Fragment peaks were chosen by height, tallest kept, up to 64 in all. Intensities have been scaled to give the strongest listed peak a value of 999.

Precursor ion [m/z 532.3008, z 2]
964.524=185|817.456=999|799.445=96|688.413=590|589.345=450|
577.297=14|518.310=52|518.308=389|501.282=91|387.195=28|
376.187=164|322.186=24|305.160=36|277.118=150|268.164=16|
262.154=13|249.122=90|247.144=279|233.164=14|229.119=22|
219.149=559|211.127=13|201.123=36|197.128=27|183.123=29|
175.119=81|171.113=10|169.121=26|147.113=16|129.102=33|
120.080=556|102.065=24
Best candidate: VFEVAPVFR
Match probability: 0.99
Also possible: none found
Modifications: none; Chemical formula: C52H78N12O12; Error: +0.8 ppm; Intensity explained: 95%; Cleavages seen: 7 of 8; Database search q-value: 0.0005
Fragment matches: [(120.080, "immonium F"), (171.113, "internal-VA"), (175.119, "y1"), (197.128, "internal-PV"), (201.123, "internal-EV-CO"), (219.149, "a2"), (229.119, "internal-EV"), (247.144, "b2"), (249.122, "internal-FE-CO"), (268.164, "internal-VAP"), (277.118, "internal-FE"), (305.160, "y2-NH3"), (322.186, "y2"), (376.187, "b3"), (501.282, "y4-NH3"), (518.308, "y4"), (589.345, "y5"), (688.413, "y6"), (799.445, "y7-H2O"), (817.456, "y7"), (964.524, "y8")]

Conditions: The proteins had been digested by trypsin.